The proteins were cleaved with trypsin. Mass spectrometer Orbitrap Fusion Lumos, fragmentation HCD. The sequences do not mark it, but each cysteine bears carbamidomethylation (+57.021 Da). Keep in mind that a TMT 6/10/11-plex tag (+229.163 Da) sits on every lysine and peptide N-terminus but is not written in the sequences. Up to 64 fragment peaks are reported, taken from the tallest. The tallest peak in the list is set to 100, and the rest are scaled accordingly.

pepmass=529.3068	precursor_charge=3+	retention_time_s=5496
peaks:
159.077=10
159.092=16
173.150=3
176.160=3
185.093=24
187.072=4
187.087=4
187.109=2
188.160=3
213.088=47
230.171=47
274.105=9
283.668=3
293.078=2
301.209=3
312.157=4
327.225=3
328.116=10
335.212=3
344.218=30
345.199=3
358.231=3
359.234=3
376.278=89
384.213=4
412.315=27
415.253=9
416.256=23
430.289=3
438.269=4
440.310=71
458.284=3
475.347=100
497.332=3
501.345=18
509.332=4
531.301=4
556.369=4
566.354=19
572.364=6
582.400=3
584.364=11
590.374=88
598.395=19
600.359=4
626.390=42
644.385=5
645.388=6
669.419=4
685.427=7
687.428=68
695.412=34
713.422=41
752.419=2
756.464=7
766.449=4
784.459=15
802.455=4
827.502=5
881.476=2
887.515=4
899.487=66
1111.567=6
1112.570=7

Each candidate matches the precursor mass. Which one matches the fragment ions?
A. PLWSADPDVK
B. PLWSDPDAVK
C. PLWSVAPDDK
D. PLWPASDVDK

Candidate A: PLWSADPDVK.

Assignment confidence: near certain
Assigned peaks: 159.077 (internal-SA), 159.092 (immonium W), 185.093 (internal-DP-CO), 187.072 (internal-AD), 213.088 (internal-DP), 230.171 (cleaved tag), 274.105 (internal-SAD), 312.157 (internal-PDV), 327.225 (b1), 328.116 (internal-DPD), 335.212 (y4-H2O²⁺), 344.218 (y4²⁺), 376.278 (y1), 412.315 (a2), 440.310 (b2), 475.347 (y2), 572.364 (y3-H2O), 590.374 (y3), 598.395 (a3), 626.390 (b3), 669.419 (y4-H2O), 685.427 (a4), 687.428 (y4), 695.412 (b4-H2O), 713.422 (b4), 756.464 (a5), 766.449 (b5-H2O), 784.459 (b5), 802.455 (y5), 881.476 (b6-H2O), 899.487 (b6), 1111.567 (b8), 1112.570 (b8 iso1)